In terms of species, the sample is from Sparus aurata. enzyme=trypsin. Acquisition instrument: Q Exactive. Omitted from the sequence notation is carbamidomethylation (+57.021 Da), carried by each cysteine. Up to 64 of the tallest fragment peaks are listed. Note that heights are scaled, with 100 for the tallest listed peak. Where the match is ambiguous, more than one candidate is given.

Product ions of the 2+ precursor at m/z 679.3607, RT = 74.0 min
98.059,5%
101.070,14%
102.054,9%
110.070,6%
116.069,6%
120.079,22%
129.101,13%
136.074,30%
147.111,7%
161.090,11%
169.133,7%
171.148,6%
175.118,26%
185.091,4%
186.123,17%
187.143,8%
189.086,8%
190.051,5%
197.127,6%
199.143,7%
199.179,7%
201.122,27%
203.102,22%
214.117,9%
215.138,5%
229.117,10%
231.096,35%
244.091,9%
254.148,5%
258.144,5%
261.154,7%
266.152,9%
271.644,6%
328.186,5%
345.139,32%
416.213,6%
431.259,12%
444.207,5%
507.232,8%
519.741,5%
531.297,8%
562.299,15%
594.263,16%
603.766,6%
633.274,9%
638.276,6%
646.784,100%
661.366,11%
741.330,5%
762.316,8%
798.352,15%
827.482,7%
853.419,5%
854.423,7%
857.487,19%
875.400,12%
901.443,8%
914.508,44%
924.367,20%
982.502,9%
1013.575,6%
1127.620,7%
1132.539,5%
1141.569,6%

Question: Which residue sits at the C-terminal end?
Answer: Lysine, symbol K.

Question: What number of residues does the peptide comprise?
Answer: Residues: 13.

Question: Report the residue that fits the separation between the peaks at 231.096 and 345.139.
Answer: The gap equals 114.043 and corresponds to asparagine (N), which has a residue mass of 114.043.

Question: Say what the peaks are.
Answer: y1 +K 147.111, y2 +N 261.154, y4 +GL 431.259, y5 +M 562.299, y6 +V 661.366, y8 +PV 857.487, y9 +G 914.508, y10 +V 1013.575, y11 +N 1127.620, b2 +TE 231.096, b3 +N 345.139, b4 +V 444.207, y1-H2O 129.101, a2 203.102, a4 416.213, internal VGP 254.148, immonium E 102.054

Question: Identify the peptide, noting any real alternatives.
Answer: TENVGPVVMGLNK (almost certain, 99%)